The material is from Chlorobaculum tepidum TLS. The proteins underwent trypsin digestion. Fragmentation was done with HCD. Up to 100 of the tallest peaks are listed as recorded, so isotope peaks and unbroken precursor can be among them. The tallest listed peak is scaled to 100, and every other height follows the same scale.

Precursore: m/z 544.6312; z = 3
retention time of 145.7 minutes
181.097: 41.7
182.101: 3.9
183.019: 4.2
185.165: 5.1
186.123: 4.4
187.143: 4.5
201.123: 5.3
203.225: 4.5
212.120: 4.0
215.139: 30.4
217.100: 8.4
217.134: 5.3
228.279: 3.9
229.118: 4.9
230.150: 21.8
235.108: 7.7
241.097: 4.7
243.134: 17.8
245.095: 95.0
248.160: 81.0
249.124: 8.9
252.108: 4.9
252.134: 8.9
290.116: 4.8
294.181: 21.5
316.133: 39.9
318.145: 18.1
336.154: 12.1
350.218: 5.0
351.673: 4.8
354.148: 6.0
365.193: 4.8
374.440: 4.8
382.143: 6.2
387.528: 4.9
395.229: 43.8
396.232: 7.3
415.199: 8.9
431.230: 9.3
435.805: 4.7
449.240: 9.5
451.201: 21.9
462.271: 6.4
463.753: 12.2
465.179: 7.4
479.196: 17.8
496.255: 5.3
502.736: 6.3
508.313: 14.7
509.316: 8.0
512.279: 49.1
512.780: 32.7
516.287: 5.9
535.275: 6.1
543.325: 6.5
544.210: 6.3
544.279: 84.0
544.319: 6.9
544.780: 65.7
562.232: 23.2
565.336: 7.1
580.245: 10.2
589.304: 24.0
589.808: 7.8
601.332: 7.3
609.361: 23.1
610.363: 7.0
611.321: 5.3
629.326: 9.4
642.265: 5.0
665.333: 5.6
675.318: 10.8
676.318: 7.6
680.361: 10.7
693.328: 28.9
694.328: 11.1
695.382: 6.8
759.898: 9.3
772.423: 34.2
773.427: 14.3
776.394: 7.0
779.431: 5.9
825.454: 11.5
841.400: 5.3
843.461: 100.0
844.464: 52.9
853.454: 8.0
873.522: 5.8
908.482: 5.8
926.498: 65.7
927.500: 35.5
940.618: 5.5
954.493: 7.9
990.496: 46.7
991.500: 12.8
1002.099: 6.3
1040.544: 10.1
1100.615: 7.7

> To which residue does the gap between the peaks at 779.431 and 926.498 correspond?
Between the peaks lies a gap of 147.067, matching phenylalanine (F), for which the residue mass is 147.068.

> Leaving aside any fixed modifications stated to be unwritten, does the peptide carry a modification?
No reportable modification.

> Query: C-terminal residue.
K, lysine.

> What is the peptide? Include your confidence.
IEVIHNFVDTAVFK
P(correct): 0.99

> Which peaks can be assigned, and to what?
y8 926.498 | y8 iso1 927.500 | a2 215.139 | y10^2+ 589.304 | y2 294.181 | b2 243.134 | y8^2+ 463.753 | y6 680.361 | y9 1040.544 | y13^2+ 759.898 | b7 853.454 | y10^2+ iso1 589.808 | y5 565.336 | y12^2+ 695.382 | y7 779.431 | y8-H2O 908.482 | b11-H2O^2+ 611.321

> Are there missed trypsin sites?
Missed sites: 0.

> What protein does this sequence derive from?
Glycosyl transferase (CT0548, Q8KEY4), residues 177 to 190.

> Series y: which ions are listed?
y2, y5, y6, y7, y8, y9, y10, y12 and y13.